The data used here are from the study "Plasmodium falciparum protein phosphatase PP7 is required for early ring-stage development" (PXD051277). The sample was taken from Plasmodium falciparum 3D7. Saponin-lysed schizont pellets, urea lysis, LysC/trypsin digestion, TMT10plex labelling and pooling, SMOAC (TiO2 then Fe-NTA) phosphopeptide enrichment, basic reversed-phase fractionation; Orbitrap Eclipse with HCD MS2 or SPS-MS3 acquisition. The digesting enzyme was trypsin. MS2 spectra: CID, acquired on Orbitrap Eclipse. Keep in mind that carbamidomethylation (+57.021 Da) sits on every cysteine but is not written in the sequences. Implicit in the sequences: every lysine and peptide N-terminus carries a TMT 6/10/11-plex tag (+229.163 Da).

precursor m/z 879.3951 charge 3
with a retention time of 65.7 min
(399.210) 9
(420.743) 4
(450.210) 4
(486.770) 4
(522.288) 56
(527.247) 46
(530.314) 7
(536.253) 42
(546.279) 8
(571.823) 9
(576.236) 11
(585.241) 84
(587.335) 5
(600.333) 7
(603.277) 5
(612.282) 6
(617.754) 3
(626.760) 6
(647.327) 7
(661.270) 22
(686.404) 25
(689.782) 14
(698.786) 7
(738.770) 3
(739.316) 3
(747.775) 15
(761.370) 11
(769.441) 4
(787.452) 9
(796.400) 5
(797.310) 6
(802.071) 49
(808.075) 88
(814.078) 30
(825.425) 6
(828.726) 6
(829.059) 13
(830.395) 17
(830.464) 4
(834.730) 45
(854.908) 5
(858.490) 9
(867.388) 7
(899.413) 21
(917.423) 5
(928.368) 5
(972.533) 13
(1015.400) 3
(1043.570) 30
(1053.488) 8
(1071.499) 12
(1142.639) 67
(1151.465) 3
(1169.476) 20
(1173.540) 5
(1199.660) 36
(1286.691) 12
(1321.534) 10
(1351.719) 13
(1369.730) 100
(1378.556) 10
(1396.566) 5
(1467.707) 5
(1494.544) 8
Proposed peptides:
- NSVGVTANAVGST[+79.9663]PGSS[+79.9663]NTFSHR	very likely
Elemental formula: C100[13C]4H169N32[15N]O43P2
Share of listed intensity explained: 55%
Taxon: Plasmodium falciparum
Observed mass: 2635.163 Da
Residues the ladder does not order: N1-V3, P14-G15, S21-R23
Fragment assignments:
399.210 → y3+
530.314 → b3+
536.253 → y10-H3PO4++
546.279 → y4+
576.236 → y10-H2O++
585.241 → y10++
587.335 → b4+
626.760 → y11-H3PO4++
647.327 → y5+
686.404 → b5+
698.786 → y13-H3PO4++
738.770 → y13-H2O++
747.775 → y13++
761.370 → y6+
769.441 → b6-H2O+
787.452 → b6+
797.310 → y14++
830.395 → y7-H3PO4+
858.490 → b7+
917.423 → y8-H3PO4+
928.368 → y7+
972.533 → b8+
1015.400 → y8+
1043.570 → b9+
1071.499 → y10-H3PO4+
1142.639 → b10+
1151.465 → y10-H2O+
1169.476 → y10+
1199.660 → b11+
1286.691 → b12+
1369.730 → b13-H3PO4+
1396.566 → y13-H3PO4+
1467.707 → b13+
1494.544 → y13+